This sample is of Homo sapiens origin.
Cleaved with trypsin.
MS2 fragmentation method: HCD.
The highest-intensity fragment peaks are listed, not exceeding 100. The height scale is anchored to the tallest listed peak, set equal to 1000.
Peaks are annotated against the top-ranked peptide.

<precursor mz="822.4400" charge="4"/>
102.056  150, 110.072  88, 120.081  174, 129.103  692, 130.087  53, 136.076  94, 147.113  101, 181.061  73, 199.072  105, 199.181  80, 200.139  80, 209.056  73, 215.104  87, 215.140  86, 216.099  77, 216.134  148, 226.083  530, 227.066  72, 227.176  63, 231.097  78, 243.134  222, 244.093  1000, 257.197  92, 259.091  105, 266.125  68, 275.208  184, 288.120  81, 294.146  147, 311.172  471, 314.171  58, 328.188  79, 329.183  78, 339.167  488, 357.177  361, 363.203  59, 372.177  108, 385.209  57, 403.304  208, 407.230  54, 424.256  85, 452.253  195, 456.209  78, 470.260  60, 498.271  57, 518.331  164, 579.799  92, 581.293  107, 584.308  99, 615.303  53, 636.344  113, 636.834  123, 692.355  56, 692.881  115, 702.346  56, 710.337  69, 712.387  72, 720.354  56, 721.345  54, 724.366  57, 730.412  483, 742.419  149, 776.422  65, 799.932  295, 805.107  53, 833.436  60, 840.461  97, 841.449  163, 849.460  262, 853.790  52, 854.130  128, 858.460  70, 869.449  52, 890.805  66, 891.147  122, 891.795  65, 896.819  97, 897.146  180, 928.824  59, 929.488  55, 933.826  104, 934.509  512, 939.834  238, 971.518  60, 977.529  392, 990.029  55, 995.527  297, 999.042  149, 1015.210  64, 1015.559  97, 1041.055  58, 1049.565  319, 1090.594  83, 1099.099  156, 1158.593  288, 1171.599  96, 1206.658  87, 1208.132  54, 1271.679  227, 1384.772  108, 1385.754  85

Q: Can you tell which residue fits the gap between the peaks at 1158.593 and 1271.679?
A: For a gap of 113.086, the match is leucine or isoleucine (L/I), with residue mass 113.084.

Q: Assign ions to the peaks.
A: 147.113 [y1 +K]; 275.208 [y2 +K]; 403.304 [y3 +K]; 518.331 [y4 +D]; 730.412 [y6 +PD]; 858.460 [y7 +Q]; 995.527 [y8 +H]; 498.271 [y8 2+]; 1158.593 [y9 +Y]; 579.799 [y9 2+]; 1271.679 [y10 +L]; 636.344 [y10 2+]; 1384.772 [y11 +I]; 692.881 [y11 2+]; 742.419 [y12 2+ +V]; 799.932 [y13 2+ +D]; 849.460 [y14 2+ +V]; 934.509 [y16 2+ +GL]; 999.042 [y17 2+ +E]; 1049.565 [y18 2+ +T]; 1099.099 [y19 2+ +V]; 1206.658 [y21 2+ +SK]; 853.790 [y22 3+ +F]; 896.819 [y23 3+ +E]; 939.834 [y24 3+ +E]; 977.529 [y25 3+ +L]; 1015.210 [y26 3+ +I]; 244.093 [b2 +EN]; 357.177 [b3 +I]; 470.260 [b4 +L]; 129.103 [y1-H2O]; 130.087 [y1-NH3]; 257.197 [y2-H2O]; 840.461 [y7-H2O]; 841.449 [y7-NH3]; 990.029 [y17-H2O 2+]; 1041.055 [y18-NH3 2+]; 1090.594 [y19-NH3 2+]; 226.083 [b2-H2O]; 227.066 [b2-NH3]; 339.167 [b3-H2O]; 452.253 [b4-H2O]; 581.293 [b5-H2O]; 710.337 [b6-H2O]; 1171.599 [b10-H2O]; 636.834 [b11-H2O 2+]; 102.056 [a1]; 216.099 [a2]; 329.183 [a3]; 199.181 [internal IL-CO]; 215.104 [internal VD]; 215.140 [internal LE-CO]; 216.134 [internal SK]; 227.176 [internal IL]; 231.097 [internal TE]; 243.134 [internal LE]; 259.091 [internal EE]; 266.125 [internal HQ]; 288.120 [internal TEG]; 314.171 [internal VDV]; 328.188 [internal LVD]; 363.203 [internal FSK]; 372.177 [internal LEE]; 385.209 [internal GLVD]; 456.209 [internal PDDK]; 584.308 [internal PDDKK]; 110.072 [imm H]; 120.081 [imm F]; 136.076 [imm Y]; 854.130 [y22 3+ iso1]; 897.146 [y23 3+ iso1]

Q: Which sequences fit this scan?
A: ENILEEFSKVTEGLVDVILYHQPDDKKK
Match confidence: 0.99
Alternative assignments: nothing close

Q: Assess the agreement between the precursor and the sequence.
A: Theory gives m/z 822.4356; the error is then +5.4 ppm.

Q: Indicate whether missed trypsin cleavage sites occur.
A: n = 3; after K9, K26 and K27.

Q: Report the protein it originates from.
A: Heterogeneous nuclear ribonucleoprotein R (HNRNPR, O43390), residues 260 to 287.